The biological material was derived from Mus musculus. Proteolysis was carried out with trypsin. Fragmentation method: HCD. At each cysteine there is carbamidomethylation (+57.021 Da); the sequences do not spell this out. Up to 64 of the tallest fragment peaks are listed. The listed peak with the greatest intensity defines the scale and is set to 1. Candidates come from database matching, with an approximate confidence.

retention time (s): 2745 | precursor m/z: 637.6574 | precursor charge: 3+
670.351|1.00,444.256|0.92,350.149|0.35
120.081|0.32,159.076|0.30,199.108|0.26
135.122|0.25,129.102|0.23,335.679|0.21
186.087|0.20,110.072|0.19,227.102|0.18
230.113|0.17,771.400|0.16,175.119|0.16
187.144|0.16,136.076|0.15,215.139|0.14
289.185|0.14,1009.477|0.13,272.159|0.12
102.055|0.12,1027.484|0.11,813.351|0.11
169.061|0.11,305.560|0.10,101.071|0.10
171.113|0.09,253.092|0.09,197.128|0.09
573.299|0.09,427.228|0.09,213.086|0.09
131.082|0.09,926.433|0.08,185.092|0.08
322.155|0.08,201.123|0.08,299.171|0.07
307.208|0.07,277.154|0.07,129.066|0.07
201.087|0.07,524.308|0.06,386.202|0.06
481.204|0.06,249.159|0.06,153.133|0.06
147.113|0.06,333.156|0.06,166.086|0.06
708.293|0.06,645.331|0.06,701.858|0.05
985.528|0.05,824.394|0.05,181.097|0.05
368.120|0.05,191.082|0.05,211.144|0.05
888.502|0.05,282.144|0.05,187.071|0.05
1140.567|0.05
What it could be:
- GQFLDHDITLTPEPATR, probability 99%
Modified residues: none
Molecular formula: C84H131N23O28
From protein: Myeloperoxidase (Mpo, P11247)
Neutral mass: 1909.950 Da
Cleavage: one end was not made by the enzyme
Order not shown by the fragments: G1-Q2, L4-D7, P14-T16
Fragment ions: 670.351 = y6 | 444.256 = y4 | 120.081 = imm(F) | 199.108 = internal TP | 335.679 = y6(2+) | 186.087 = b2 | 110.072 = imm(H) | 227.102 = internal PE | 771.400 = y7 | 175.119 = y1 | 187.144 = internal IT-CO | 215.139 = internal IT | 1009.477 = b9-H2O | 102.055 = imm(E) | 1027.484 = b9 | 813.351 = b7 | 169.061 = b2-NH3 | 101.071 = imm(Q) | 171.113 = internal TP-CO | 253.092 = internal DH | 197.128 = internal IT-H2O | 573.299 = y5 | 427.228 = y4-NH3 | 926.433 = b8 | 386.202 = y7(2+) | 481.204 = internal LDHD | 333.156 = b3 | 985.528 = y9 | 181.097 = internal TP-H2O | 368.120 = internal DHD | 1140.567 = b10